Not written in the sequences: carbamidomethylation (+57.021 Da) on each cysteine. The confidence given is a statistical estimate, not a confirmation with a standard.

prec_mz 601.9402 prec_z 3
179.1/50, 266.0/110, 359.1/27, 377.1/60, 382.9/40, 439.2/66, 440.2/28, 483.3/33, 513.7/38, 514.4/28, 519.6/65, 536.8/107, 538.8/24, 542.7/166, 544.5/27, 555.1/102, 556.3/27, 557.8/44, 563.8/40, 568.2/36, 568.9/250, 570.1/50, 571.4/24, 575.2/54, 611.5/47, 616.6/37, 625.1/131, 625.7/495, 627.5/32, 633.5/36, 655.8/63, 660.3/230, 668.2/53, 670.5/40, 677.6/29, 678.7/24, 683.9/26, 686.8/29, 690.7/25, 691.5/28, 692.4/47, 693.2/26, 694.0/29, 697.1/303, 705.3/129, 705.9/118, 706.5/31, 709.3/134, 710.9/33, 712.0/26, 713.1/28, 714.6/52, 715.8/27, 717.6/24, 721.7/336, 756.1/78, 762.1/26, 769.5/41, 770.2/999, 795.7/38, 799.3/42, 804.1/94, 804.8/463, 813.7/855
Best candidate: DRRQAHLCVLCESC (confidence 0.99)
PTMs: only the fixed ones | Chemical formula: C70H118N26O24S3 | Calculated monoisotopic mass: 1802.7974 Da | Precursor mass error: +0.7 ppm | Intensity explained: 48% | Backbone bonds with an ion: 5 of 13 | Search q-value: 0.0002 | Neutral mass: 1802.799 Da
Peak annotations:
ion	m/z
b12++	770.2
b13++	813.7
b10++	625.7
b9++	568.9
b13+++	542.7
b11++	705.3
y2+	266.0
y4+	555.1
y3-H2O+	377.1
y5+	668.2
y1+	179.1

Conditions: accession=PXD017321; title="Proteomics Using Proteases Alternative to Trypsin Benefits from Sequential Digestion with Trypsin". The sample material stems from Schizosaccharomyces pombe OY26. The peptide ions were fragmented by CID; the mass spectrometer was LTQ Orbitrap Elite. Fragment masses are of low resolution, good to about 0.5 m/z.